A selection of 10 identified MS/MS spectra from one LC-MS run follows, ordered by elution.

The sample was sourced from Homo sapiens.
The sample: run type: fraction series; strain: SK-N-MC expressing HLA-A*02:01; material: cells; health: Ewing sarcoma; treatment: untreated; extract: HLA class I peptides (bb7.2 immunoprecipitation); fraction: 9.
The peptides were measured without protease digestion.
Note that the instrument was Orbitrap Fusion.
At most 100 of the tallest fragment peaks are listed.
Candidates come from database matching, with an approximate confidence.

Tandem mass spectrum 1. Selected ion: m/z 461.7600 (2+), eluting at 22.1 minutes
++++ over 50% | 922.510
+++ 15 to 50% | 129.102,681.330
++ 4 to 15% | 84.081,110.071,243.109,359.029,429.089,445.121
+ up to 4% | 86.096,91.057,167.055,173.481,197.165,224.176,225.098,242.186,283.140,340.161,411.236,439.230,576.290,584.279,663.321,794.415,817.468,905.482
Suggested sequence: KLPGQGVHS
Assignment confidence: secure, 99%
Other possibilities: nothing close
Assigned peaks: 243.11 = y(2); 584.28 = y(6); 681.33 = y(7); 794.42 = y(8); 242.19 = b(2); 817.47 = b(8); 225.10 = y(2)-H2O; 663.32 = y(7)-H2O; 224.18 = b(2)-H2O; 922.51 = precursor; 283.14 = PGQ internal; 340.16 = PGQG internal; 439.23 = PGQGV internal; 576.29 = PGQGVH internal; 84.08 = imm(K-NH3); 86.10 = imm(L/I); 110.07 = imm(H)

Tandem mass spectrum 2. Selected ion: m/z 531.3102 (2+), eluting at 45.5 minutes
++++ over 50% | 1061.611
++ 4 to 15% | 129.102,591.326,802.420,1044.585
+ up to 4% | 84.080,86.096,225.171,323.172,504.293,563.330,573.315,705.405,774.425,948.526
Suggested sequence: RLFSSPNKL
Assignment confidence: probable, 90%
Other possibilities: nothing close
Assigned peaks: 504.29 = b(4); 591.33 = b(5); 802.42 = b(7); 774.43 = y(7)-H2O; 573.32 = b(5)-H2O; 563.33 = a(5); 1061.61 = precursor; 84.08 = imm(K-NH3); 86.10 = imm(L/I)

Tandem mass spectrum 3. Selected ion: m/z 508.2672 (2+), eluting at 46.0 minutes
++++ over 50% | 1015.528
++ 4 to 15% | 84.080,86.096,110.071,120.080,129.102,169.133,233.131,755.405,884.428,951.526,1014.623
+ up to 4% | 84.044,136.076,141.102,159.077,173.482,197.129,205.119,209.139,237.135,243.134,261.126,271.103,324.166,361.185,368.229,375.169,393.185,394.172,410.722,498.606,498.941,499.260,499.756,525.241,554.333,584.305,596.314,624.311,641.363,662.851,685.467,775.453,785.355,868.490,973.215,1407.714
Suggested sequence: M(ox)INSSVHVI
Assignment confidence: secure, 99%
Other possibilities: nothing close
Assigned peaks: 368.23 = y(3); 554.33 = y(5); 641.36 = y(6); 755.41 = y(7); 868.49 = y(8); 261.13 = b(2); 375.17 = b(3); 785.36 = b(7); 393.19 = b(7)(2+); 884.43 = b(8); 197.13 = b(2)-CH4SO; 584.31 = b(6)-CH4SO; 233.13 = a(2); 499.26 = precursor-H2O(2+); 499.76 = precursor-NH3(2+); 1015.53 = precursor; 324.17 = SVH internal; 86.10 = imm(L/I); 110.07 = imm(H)

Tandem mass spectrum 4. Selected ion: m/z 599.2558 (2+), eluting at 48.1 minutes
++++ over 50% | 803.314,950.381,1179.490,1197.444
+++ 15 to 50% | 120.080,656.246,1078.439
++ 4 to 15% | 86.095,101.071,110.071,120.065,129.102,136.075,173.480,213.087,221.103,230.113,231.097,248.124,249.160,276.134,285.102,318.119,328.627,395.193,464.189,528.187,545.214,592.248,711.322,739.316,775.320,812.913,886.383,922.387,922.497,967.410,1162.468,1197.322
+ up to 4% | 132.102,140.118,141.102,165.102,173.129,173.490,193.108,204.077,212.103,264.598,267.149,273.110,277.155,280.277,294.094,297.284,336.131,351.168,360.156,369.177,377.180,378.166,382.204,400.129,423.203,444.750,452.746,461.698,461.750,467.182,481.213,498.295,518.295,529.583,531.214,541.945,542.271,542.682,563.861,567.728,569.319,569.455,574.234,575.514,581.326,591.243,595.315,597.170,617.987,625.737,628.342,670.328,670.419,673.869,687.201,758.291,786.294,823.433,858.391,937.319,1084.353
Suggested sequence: HM(ox)DQQFFQT
Assignment confidence: secure, 99%
Other possibilities: nothing close
Assigned peaks: 120.07 = y(1); 248.12 = y(2); 395.19 = y(3); 285.10 = b(2); 400.13 = b(3); 528.19 = b(4); 264.60 = b(4)(2+); 656.25 = b(5); 328.63 = b(5)(2+); 803.31 = b(6); 950.38 = b(7); 1078.44 = b(8); 230.11 = y(2)-H2O; 231.10 = y(2)-NH3; 377.18 = y(3)-H2O; 378.17 = y(3)-NH3; 221.10 = b(2)-CH4SO; 336.13 = b(3)-CH4SO; 464.19 = b(4)-CH4SO; 592.25 = b(5)-CH4SO; 739.32 = b(6)-CH4SO; 786.29 = b(6)-NH3; 886.38 = b(7)-CH4SO; 467.18 = b(7)-NH3(2+); 531.21 = b(8)-NH3(2+); 775.32 = a(6); 922.39 = a(7); 276.13 = QF internal; 423.20 = QFF internal; 101.07 = imm(Q); 110.07 = imm(H); 120.08 = imm(F)

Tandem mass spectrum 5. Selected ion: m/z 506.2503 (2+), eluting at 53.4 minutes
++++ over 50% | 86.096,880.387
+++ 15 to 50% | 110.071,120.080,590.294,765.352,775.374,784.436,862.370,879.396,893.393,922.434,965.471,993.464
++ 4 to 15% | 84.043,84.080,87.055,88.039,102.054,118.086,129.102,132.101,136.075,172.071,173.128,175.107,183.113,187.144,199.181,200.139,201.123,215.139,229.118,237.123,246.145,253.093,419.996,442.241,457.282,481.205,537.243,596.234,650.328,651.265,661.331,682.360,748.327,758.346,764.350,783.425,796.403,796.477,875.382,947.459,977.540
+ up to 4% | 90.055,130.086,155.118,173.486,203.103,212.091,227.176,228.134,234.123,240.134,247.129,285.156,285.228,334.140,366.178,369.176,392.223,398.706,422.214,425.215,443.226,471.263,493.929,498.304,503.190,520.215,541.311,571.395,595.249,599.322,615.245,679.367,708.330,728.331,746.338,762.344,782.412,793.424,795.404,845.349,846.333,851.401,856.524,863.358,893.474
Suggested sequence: KQDAFANFA
Assignment confidence: secure, 98%
Other possibilities: nothing close
Assigned peaks: 90.06 = y(1); 237.12 = y(2); 443.23 = b(4); 590.29 = b(5); 661.33 = b(6); 775.37 = b(7); 922.43 = b(8); 334.14 = y(3)-NH3; 240.13 = b(2)-NH3; 425.22 = b(4)-H2O; 758.35 = b(7)-NH3; 84.04 = imm(Q-NH3); 84.08 = imm(K-NH3); 87.06 = imm(N); 88.04 = imm(D); 120.08 = imm(F)
Probably co-isolated: RLGDVVRVV (2+, m/z 506.82): 118.09 = y(1); 442.24 = b(4); 541.31 = b(5); 571.40 = y(5); 796.48 = b(7); 856.52 = y(8)

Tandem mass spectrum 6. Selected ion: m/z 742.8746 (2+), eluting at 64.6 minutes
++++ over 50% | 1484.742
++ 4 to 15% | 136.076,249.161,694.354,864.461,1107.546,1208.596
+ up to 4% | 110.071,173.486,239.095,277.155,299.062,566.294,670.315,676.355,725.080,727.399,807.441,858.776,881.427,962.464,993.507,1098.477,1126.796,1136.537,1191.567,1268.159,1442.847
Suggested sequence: YLTNEGIQYLRD
Assignment confidence: secure, 99%
Other possibilities: nothing close
Assigned peaks: 566.29 = y(4); 694.35 = y(5); 807.44 = y(6); 864.46 = y(7); 993.51 = y(8); 1107.55 = y(9); 1208.60 = y(10); 277.16 = b(2); 676.36 = b(11)(2+); 1191.57 = y(10)-NH3; 249.16 = a(2); 1484.74 = precursor; 136.08 = imm(Y)

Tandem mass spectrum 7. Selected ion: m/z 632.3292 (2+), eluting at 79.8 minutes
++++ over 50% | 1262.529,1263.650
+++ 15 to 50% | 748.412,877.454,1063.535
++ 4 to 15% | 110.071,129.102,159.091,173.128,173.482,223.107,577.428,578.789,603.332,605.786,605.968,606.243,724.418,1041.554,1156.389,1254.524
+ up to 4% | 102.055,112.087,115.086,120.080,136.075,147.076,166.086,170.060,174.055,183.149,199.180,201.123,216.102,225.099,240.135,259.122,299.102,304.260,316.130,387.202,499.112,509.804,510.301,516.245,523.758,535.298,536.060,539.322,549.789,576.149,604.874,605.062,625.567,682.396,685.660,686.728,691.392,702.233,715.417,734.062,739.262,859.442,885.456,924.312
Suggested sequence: SLWEGGVRGVGF
Assignment confidence: secure, 99%
Other possibilities: nothing close
Assigned peaks: 166.09 = y(1); 223.11 = y(2); 535.30 = y(5); 691.39 = y(7); 748.41 = y(8); 877.45 = y(9); 1063.54 = y(10); 201.12 = b(2); 387.20 = b(3); 516.25 = b(4); 885.46 = b(8); 1041.55 = b(10); 549.79 = b(11)(2+); 859.44 = y(9)-H2O; 523.76 = y(10)-NH3(2+); 173.13 = a(2); 1263.65 = precursor; 102.06 = imm(E); 112.09 = imm(R-NH3); 120.08 = imm(F); 159.09 = imm(W)

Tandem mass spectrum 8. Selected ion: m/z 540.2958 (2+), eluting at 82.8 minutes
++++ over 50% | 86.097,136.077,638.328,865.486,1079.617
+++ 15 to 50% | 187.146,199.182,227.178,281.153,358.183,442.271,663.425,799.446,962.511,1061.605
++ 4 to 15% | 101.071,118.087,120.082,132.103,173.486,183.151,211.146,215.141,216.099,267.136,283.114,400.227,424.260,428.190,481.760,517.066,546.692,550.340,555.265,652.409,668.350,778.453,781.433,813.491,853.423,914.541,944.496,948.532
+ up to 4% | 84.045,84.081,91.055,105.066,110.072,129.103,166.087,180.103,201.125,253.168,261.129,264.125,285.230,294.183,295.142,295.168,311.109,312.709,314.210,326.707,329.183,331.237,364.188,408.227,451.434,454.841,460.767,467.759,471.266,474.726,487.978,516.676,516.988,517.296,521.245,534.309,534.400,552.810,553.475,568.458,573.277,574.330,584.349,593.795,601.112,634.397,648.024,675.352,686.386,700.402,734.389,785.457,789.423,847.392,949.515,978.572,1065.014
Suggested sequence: ILSQPLM(ox)YV
Assignment confidence: secure, 99%
Other possibilities: nothing close
Assigned peaks: 118.09 = y(1); 281.15 = y(2); 428.19 = y(3); 638.33 = y(5); 853.42 = y(7); 227.18 = b(2); 314.21 = b(3); 442.27 = b(4); 652.41 = b(6); 799.45 = b(7); 962.51 = b(8); 364.19 = y(3)-CH4SO; 574.33 = y(5)-CH4SO; 789.42 = y(7)-CH4SO; 424.26 = b(4)-H2O; 634.40 = b(6)-H2O; 781.43 = b(7)-H2O; 944.50 = b(8)-H2O; 199.18 = a(2); 183.15 = PL-CO internal; 201.13 = LS internal; 211.15 = PL internal; 216.10 = SQ internal; 261.13 = LM(ox) internal; 283.11 = M(ox)Y-CO internal; 311.11 = M(ox)Y internal; 329.18 = LSQ internal; 358.18 = PLM(ox) internal; 521.25 = PLM(ox)Y internal; 84.05 = imm(Q-NH3); 86.10 = imm(L/I); 101.07 = imm(Q); 136.08 = imm(Y)
Probably co-isolated: TLSDLRVYL (2+, m/z 540.31): 132.10 = y(1); 215.14 = b(2); 295.17 = y(2); 550.34 = y(4); 663.43 = y(5); 686.39 = b(6); 778.45 = y(6); 785.46 = b(7); 865.49 = y(7); 978.57 = y(8)

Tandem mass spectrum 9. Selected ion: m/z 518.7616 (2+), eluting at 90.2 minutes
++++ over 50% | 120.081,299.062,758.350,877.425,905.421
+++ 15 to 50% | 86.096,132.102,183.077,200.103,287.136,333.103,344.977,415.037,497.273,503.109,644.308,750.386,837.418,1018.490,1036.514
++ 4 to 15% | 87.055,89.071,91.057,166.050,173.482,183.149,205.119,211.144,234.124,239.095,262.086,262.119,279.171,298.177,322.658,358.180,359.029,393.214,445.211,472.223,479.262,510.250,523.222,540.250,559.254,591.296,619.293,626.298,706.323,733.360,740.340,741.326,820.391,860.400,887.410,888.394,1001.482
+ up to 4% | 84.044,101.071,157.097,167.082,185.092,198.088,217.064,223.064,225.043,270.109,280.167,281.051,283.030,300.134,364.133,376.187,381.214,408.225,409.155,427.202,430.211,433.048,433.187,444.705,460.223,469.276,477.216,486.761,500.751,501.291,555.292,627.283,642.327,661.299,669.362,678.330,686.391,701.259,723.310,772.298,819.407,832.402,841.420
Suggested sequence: AQSPLM(ox)NFL
Assignment confidence: secure, 99%
Other possibilities: nothing close
Assigned peaks: 132.10 = y(1); 279.17 = y(2); 393.21 = y(3); 540.25 = y(4); 750.39 = y(6); 837.42 = y(7); 200.10 = b(2); 287.14 = b(3); 497.27 = b(5); 644.31 = b(6); 758.35 = b(7); 905.42 = b(8); 376.19 = y(3)-NH3; 523.22 = y(4)-NH3; 686.39 = y(6)-CH4SO; 733.36 = y(6)-NH3; 819.41 = y(7)-H2O; 820.39 = y(7)-NH3; 183.08 = b(2)-NH3; 270.11 = b(3)-NH3; 479.26 = b(5)-H2O; 626.30 = b(6)-H2O; 627.28 = b(6)-NH3; 740.34 = b(7)-H2O; 741.33 = b(7)-NH3; 841.42 = b(8)-CH4SO; 887.41 = b(8)-H2O; 888.39 = b(8)-NH3; 469.28 = a(5); 877.43 = a(8); 486.76 = precursor-CH4SO(2+); 510.25 = precursor-NH3(2+); 1036.51 = precursor; 157.10 = SP-CO internal; 167.08 = SP-H2O internal; 183.15 = PL-CO internal; 185.09 = SP internal; 211.14 = PL internal; 234.12 = NF-CO internal; 262.09 = M(ox)N internal; 262.12 = NF internal; 280.17 = SPL-H2O internal; 298.18 = SPL internal; 358.18 = PLM(ox) internal; 409.16 = M(ox)NF internal; 445.21 = SPLM(ox) internal; 472.22 = PLM(ox)N internal; 619.29 = PLM(ox)NF internal; 84.04 = imm(Q-NH3); 86.10 = imm(L/I); 87.06 = imm(N); 101.07 = imm(Q); 120.08 = imm(F)

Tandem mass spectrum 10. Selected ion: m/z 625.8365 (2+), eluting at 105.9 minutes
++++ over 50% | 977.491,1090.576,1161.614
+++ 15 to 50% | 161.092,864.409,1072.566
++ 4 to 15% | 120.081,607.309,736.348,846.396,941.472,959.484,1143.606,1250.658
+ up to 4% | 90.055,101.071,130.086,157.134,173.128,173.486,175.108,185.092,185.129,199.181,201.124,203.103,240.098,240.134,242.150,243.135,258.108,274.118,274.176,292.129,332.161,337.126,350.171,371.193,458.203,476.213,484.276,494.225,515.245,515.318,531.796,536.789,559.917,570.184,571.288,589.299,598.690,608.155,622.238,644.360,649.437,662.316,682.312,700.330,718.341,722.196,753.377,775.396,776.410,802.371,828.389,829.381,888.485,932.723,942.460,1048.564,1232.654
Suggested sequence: TTFGSLEQLIAA
Assignment confidence: secure, 99%
Other possibilities: nothing close
Assigned peaks: 90.06 = y(1); 161.09 = y(2); 274.18 = y(3); 515.32 = y(5); 644.36 = y(6); 1048.56 = y(10); 203.10 = b(2); 350.17 = b(3); 494.23 = b(5); 607.31 = b(6); 736.35 = b(7); 864.41 = b(8); 977.49 = b(9); 1090.58 = b(10); 1161.61 = b(11); 185.09 = b(2)-H2O; 332.16 = b(3)-H2O; 476.21 = b(5)-H2O; 589.30 = b(6)-H2O; 718.34 = b(7)-H2O; 846.40 = b(8)-H2O; 959.48 = b(9)-H2O; 1072.57 = b(10)-H2O; 1143.61 = b(11)-H2O; 175.11 = a(2); 1250.66 = precursor; 157.13 = IA-CO internal; 173.13 = SL-CO internal; 185.13 = IA internal; 201.12 = SL internal; 240.10 = EQ-H2O internal; 242.15 = QL internal; 243.14 = LE internal; 258.11 = EQ internal; 274.12 = FGS-H2O internal; 292.13 = FGS internal; 371.19 = LEQ internal; 484.28 = LEQL internal; 101.07 = imm(Q); 120.08 = imm(F)